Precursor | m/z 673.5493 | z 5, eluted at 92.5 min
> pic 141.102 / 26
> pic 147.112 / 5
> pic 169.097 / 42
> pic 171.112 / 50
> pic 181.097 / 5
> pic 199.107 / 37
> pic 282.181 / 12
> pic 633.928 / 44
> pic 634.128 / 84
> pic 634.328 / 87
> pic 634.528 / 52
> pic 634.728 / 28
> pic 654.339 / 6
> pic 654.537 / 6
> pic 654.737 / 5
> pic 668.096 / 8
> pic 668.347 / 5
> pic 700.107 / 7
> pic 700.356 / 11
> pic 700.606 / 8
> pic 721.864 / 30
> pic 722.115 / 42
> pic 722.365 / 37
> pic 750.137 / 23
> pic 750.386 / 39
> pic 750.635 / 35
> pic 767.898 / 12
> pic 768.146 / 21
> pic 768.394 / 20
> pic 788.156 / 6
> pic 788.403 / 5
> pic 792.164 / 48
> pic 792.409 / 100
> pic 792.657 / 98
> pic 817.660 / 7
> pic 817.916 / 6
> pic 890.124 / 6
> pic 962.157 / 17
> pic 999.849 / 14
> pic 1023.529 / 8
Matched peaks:
- 147.112: y1 +K
- 890.124: y24(3+)
- 962.157: y26(3+) +SE
- 999.849: y27(3+) +L
- 1023.529: y28(3+) +A
- 633.928: y29(5+) +P
- 199.107: b2 +PT
- 181.097: b2-H2O
- 171.112: a2
- 634.128: y29(5+)+i
- 634.328: y29(5+)+2i
- 634.528: y29(5+)+3i
Possible sequences:
* PTPALSEEASSSSIRERPPEEVAARLAQQEK: low
Neutral mass: 3362.710 Da

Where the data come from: Sample species: Homo sapiens. Recorded for this sample: method: Q Exactive, LC-MS/MS. Digested with trypsin. Which fragmentation method? HCD.